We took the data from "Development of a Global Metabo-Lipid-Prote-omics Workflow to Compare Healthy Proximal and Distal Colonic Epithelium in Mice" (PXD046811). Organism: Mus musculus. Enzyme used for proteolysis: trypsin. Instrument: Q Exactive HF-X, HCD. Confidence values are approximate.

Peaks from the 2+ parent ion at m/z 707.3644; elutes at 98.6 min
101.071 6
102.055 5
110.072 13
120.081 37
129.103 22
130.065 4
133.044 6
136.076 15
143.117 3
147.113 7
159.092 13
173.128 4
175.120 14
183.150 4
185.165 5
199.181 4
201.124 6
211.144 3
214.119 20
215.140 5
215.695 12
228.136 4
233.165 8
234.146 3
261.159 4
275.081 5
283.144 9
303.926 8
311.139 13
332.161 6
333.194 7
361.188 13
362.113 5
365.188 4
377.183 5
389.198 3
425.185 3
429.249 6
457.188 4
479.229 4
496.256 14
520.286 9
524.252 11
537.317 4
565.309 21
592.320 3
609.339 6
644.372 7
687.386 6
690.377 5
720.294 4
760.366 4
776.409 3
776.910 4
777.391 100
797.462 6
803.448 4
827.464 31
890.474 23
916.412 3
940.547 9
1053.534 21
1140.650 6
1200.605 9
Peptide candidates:
- GGVFYIPDYLNR 99%
Mods: none | Chemical formula: C67H96N16O18 | Error: +3.8 ppm | Share of listed intensity explained: 54% | Source protein: 5'-AMP-activated protein kinase catalytic subunit alpha-2 (Prkaa2, Q8BRK8) | Location: 228-239 | Observed mass: 1412.714 Da | Order taken from the database: G1-V3, P7-D8, Y9-N11
What each peak is: y6 at 777.391, Imm-F at 120.081, y7 at 890.474, y4 at 565.309, y8 at 1053.534, b3 at 214.119, Imm-Y at 136.076, a5 at 496.256, y1 at 175.120, b4 at 361.188, int(FY) at 311.139, b5 at 524.252, y9 at 1200.605, int(FY-CO) at 283.144, a4 at 333.194, y6-NH3 at 760.366, int(IP-CO) at 183.150, int(LN) at 228.136, y6(2+) at 389.198, int(IP) at 211.144